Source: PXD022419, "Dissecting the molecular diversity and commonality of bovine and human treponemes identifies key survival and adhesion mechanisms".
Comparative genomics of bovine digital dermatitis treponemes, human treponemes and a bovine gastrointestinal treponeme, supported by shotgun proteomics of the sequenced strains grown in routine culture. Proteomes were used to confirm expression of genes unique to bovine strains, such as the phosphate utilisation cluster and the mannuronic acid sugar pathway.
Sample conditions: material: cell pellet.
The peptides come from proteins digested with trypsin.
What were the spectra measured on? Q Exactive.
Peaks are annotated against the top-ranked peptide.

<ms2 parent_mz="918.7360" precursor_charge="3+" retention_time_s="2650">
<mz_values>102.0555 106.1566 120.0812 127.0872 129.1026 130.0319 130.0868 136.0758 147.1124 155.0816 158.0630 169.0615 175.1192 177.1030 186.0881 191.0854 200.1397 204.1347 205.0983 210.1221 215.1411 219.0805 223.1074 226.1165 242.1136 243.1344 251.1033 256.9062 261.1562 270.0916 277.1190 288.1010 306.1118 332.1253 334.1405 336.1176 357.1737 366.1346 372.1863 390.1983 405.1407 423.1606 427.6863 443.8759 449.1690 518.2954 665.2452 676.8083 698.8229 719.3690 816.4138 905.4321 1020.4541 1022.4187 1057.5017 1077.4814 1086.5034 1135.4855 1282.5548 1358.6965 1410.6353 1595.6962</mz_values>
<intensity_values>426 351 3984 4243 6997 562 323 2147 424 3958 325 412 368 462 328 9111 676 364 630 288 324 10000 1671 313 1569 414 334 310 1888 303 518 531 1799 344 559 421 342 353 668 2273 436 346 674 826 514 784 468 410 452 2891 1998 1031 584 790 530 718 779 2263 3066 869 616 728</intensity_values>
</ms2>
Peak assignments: {"y1 +K": 147.1124, "y2 +G": 204.1347, "y3 +G": 261.1562, "y4 +E": 390.1983, "y5 +K": 518.2954, "y7 +SN": 719.3690, "y9 +AD": 905.4321, "y10 +D": 1020.4541, "y11 +D": 1135.4855, "y12 +F": 1282.5548, "y13 +K": 1410.6353, "b2 +M[Oxidation]A": 219.0805, "b3 +S": 306.1118, "y1-H2O": 129.1026, "y1-NH3": 130.0868, "y4-H2O": 372.1863, "y20-NH3^2": 1077.4814, "b2-CH4SO": 155.0816, "b3-CH4SO": 242.1136, "b3-H2O": 288.1010, "a2": 191.0854, "internal-GF-CO": 177.1030, "internal-NA": 186.0881, "internal-AK": 200.1397, "internal-GF": 205.0983, "internal-EL-CO": 215.1411, "internal-SY-CO": 223.1074, "internal-EL": 243.1344, "internal-SY": 251.1033, "internal-FE": 277.1190, "internal-GFE": 334.1405, "internal-YDG": 336.1176, "internal-DGFE": 449.1690, "imm E": 102.0555, "imm F": 120.0812, "imm Y": 136.0758}
Ranking:
* M[Oxidation]ASYDGFELENAKFDDADSNKEGGK (99%)
Calculated mass: 2753.1763 Da; Error: +3.6 ppm; Explained intensity: 79%; From protein: Flagellar filament outer layer protein FlaA (HMPREF9195_00014, A0AA87NNU0); Neutral mass: 2753.186 Da; Stretches of unproven order: M1-A2, Y4-A12, A17-D18, S19-N20